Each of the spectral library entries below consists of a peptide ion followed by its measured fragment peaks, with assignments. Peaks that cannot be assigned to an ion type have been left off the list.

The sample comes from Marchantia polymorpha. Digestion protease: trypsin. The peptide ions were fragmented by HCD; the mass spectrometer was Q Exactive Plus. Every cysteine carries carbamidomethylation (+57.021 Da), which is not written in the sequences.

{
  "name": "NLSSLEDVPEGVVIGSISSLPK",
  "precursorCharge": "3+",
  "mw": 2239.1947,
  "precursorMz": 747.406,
  "m_z": [129.102, 147.112, 171.112, 183.112, 185.164, 200.139, 201.123, 213.159, 226.154, 227.101, 228.133, 244.165, 284.123, 357.248, 383.191, 384.186, 444.280, 482.260, 531.312, 644.400, 691.894, 731.432, 732.420, 759.343, 788.447, 840.400, 841.390, 858.416, 901.533, 1000.602, 1156.689, 1339.662],
  "h": [10, 9, 5, 7, 14, 39, 6, 9, 5, 12, 32, 43, 25, 7, 10, 8, 7, 12, 15, 9, 22, 23, 7, 16, 100, 13, 16, 25, 57, 23, 5, 9],
  "ann": ["y1-H2O", "y1", "IG internal", "LS-H2O internal", "VI-CO internal", "a2", "LS internal", "VI internal", "y2-H2O", "PE internal", "b2", "y2", "PEG internal", "y3", "VPEG internal", "b4-H2O", "y4", "PEGVV internal", "y5", "y6", "y14^2", "y7", "y15-H2O^2", "b7", "y8", "b8-H2O", "b8-NH3", "b8", "y9", "y10", "y12", "b13"]
}
Reliability: 99%

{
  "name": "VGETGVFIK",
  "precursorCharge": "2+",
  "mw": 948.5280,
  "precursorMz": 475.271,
  "m_z": [102.055, 120.081, 129.102, 130.086, 147.112, 157.097, 159.076, 187.071, 242.185, 258.144, 260.196, 286.140, 288.117, 304.165, 369.175, 387.190, 405.210, 407.264, 444.205, 563.355, 664.401, 775.429, 793.445, 832.449, 850.464],
  "h": [14, 11, 46, 18, 44, 43, 4, 8, 7, 10, 43, 11, 4, 5, 5, 4, 7, 26, 6, 20, 35, 4, 21, 13, 100],
  "ann": ["immonium E", "immonium F", "a2", "y1-NH3", "y1", "b2", "TG internal", "GE internal", "y2-H2O", "a3", "y2", "b3", "GET internal", "GVF internal", "b4-H2O", "b4", "TGVF internal", "y3", "b5", "y5", "y6", "y7-H2O", "y7", "y8-H2O", "y8"]
}
Reliability: 99%

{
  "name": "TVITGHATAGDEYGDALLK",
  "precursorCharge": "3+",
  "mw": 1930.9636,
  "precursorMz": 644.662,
  "m_z": [102.055, 110.071, 129.102, 130.086, 136.075, 147.113, 167.092, 173.128, 195.087, 201.123, 215.139, 244.092, 260.196, 296.134, 357.178, 367.171, 373.279, 390.216, 409.219, 444.318, 616.366, 730.854, 759.362, 779.428, 800.882, 809.887, 857.428, 866.429, 908.473, 1024.505, 1080.520, 1151.557, 1153.547, 1252.601, 1323.642],
  "h": [4, 5, 8, 5, 18, 11, 2, 100, 2, 32, 3, 2, 8, 4, 3, 5, 3, 2, 5, 7, 13, 4, 3, 8, 2, 5, 5, 15, 3, 3, 6, 5, 4, 8, 5],
  "ann": ["immonium E", "immonium H", "y1-H2O", "y1-NH3", "immonium Y", "y1", "GH-CO internal", "a2", "GH internal", "b2", "IT internal", "AGD internal", "y2", "TGH internal", "GDAL internal", "TGHA internal", "y3", "y7^2", "ITGH internal", "y4", "y6", "y14^2", "y15^2", "y7", "y16-H2O^2", "y16^2", "y17-H2O^2", "y17^2", "y8", "b11", "y10", "y11", "b12", "y12", "y13"]
}
Reliability: 99%

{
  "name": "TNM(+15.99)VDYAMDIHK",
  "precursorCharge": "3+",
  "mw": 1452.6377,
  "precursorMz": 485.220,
  "m_z": [104.053, 110.072, 129.102, 130.086, 136.076, 147.113, 198.087, 199.071, 216.098, 219.116, 247.112, 251.150, 262.085, 266.161, 284.171, 322.165, 362.138, 363.133, 366.177, 397.256, 462.200, 476.179, 497.217, 512.281, 560.201, 577.228, 643.323, 714.359, 723.263, 877.421, 992.449],
  "h": [29, 38, 22, 23, 100, 36, 8, 11, 18, 19, 8, 13, 14, 21, 42, 7, 14, 19, 11, 26, 6, 6, 11, 40, 9, 17, 43, 32, 6, 9, 14],
  "ann": ["immonium M", "immonium H", "y1-H2O", "y1-NH3", "immonium Y", "y1", "b2-H2O", "b2-NH3", "b2", "M(+15.99)V-CO internal", "M(+15.99)V internal", "IH internal", "NM(+15.99) internal", "y2-H2O", "y2", "y5^2", "M(+15.99)VD internal", "b3", "DIH internal", "y3", "b4", "NM(+15.99)VD internal", "MDIH internal", "y4", "b5-NH3", "b5", "y5", "y6", "b6-NH3", "y7", "y8"]
}
Reliability: 99%

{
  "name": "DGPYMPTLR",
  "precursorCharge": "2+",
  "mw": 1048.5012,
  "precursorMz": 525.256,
  "m_z": [127.086, 136.076, 145.060, 155.081, 173.056, 175.118, 233.128, 252.097, 261.123, 270.108, 288.202, 318.144, 392.163, 405.176, 415.162, 433.171, 439.233, 468.292, 469.275, 486.302, 617.343, 780.405, 877.457],
  "h": [3, 4, 7, 7, 6, 16, 27, 10, 18, 11, 6, 4, 3, 12, 3, 4, 18, 4, 5, 100, 48, 31, 6],
  "ann": ["GP-CO internal", "immonium Y", "a2", "GP internal", "b2", "y1", "PY-CO internal", "b3-H2O", "PY internal", "b3", "y2", "GPY internal", "PYM internal", "a4", "b4-H2O", "b4", "y7^2", "y4-H2O", "y4-NH3", "y4", "y5", "y6", "y7"]
}
Reliability: 99%

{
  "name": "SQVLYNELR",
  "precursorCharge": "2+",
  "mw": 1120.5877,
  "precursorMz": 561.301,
  "m_z": [102.055, 136.075, 175.118, 185.164, 188.102, 198.086, 199.071, 213.160, 216.097, 244.092, 287.168, 288.202, 298.138, 315.165, 417.244, 428.248, 508.779, 520.238, 531.289, 677.326, 694.350, 807.434, 906.501, 1017.524],
  "h": [8, 5, 8, 4, 5, 4, 9, 3, 100, 2, 2, 11, 4, 27, 3, 2, 4, 2, 12, 2, 44, 61, 63, 4],
  "ann": ["immonium E", "immonium Y", "y1", "VL-CO internal", "a2", "b2-H2O", "b2-NH3", "VL internal", "b2", "NE internal", "a3", "y2", "b3-NH3", "b3", "y3", "b4", "y8-H2O^2", "LYNE internal", "y4", "y5-NH3", "y5", "y6", "y7", "y8-NH3"]
}
Reliability: 99%